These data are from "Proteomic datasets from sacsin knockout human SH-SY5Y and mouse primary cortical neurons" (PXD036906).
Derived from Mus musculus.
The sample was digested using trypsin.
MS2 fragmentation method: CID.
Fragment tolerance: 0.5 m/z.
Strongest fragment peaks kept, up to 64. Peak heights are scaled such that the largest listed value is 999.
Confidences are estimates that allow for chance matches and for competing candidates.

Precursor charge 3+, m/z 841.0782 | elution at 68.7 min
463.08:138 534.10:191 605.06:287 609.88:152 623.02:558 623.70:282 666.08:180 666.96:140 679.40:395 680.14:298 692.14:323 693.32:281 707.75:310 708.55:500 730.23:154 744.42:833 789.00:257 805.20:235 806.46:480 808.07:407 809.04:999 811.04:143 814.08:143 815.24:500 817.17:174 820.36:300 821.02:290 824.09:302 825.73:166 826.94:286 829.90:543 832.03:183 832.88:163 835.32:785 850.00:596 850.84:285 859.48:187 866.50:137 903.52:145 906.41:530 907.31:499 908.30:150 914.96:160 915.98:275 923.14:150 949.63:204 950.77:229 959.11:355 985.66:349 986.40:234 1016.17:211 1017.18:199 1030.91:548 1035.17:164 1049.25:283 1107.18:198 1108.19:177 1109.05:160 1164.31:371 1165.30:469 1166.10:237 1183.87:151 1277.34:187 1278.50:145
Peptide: (tmt)-NSTPFMAEHLEETLSAASSNR
Estimated probability: 99%
Mods: a TMT 6/10/11-plex tag on the N-terminus; Intensity explained: 29%; From protein: Eukaryotic translation initiation factor 4E transporter (Eif4enif1, Q9EST3); Position in protein: 452-472; Neutral mass: 2520.213 Da; Order not shown by the fragments: N1-E8, S18-R21
Interpreted peaks: 463.08 -> y4, 534.10 -> y5, 605.06 -> y6, 692.14 -> y7, 805.20 -> y8, 906.41 -> y9, 1035.17 -> y10, 1164.31 -> y11, 1277.34 -> y12, 707.75 -> y13 2+, 1107.18 -> b8, 623.02 -> b9 2+, 679.40 -> b10 2+, 959.11 -> b15 2+, 808.07 -> y15 2+ or b12 2+, 835.32 -> p-H2O 3+, 1278.50 -> y12 M+1